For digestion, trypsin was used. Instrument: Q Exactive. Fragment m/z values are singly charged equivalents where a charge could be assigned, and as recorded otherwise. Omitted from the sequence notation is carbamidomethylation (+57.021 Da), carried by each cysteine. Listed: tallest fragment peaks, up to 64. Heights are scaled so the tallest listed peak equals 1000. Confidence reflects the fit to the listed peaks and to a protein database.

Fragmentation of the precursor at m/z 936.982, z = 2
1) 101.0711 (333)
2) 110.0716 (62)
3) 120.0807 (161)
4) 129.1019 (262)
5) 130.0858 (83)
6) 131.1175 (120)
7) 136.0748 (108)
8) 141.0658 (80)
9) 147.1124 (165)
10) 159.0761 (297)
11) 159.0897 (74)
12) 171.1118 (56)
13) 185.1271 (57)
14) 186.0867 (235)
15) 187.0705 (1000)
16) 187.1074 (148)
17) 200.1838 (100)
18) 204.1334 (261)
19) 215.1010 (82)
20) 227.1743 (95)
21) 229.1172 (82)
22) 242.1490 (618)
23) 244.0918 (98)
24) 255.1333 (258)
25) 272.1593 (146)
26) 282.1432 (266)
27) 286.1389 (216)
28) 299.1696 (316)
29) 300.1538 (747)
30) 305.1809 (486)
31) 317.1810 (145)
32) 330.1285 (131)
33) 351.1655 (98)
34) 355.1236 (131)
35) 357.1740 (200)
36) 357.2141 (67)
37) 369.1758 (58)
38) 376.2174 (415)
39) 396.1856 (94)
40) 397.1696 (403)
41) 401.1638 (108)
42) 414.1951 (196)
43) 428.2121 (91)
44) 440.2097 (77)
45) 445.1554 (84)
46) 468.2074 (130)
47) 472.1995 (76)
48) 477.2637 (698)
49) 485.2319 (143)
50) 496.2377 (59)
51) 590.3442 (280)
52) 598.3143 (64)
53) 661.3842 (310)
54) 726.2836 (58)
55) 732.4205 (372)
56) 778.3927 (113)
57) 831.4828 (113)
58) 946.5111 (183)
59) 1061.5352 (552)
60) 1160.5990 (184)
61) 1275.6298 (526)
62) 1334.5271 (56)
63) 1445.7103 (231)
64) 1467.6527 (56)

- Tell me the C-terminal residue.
  Lysine [K].

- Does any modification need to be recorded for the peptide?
  No.

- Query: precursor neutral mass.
  Result 1871.949 Da; calc: (m/z − 1.00728) × 2.

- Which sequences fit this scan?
  DALQGLDVDDVAALTATGK
Probability: 0.99
Lower-ranked matches: none in contention

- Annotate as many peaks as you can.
  101.0711 Imm-Q, 129.1019 y1-H2O, 130.0858 y1-NH3, 147.1124 y1, 159.0761 a2, 171.1118 int(GL), 185.1271 int(AL), 186.0867 int(QG), 187.0705 b2, 187.1074 y2-NH3, 204.1334 y2, 215.1010 int(DV), 229.1172 int(LD), 242.1490 int(LQ), 272.1593 a3, 282.1432 b3-H2O, 286.1389 int(GLD), 299.1696 int(LQG), 300.1538 b3, 305.1809 y3, 330.1285 int(DVD), 357.1740 int(DVAA), 357.2141 int(AALT), 376.2174 y4, 401.1638 int(DDVA), 414.1951 int(QGLD), 428.2121 b4, 445.1554 int(DVDD), 468.2074 b5-NH3, 477.2637 y5, 485.2319 b5, 590.3442 y6, 598.3143 b6, 661.3842 y7, 732.4205 y8, 778.3927 y16-H2O²⁺, 831.4828 y9, 946.5111 y10, 1061.5352 y11, 1160.5990 y12, 1275.6298 y13

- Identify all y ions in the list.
  y1, y2, y3, y4, y5, y6, y7, y8, y9, y10, y11, y12 and y13.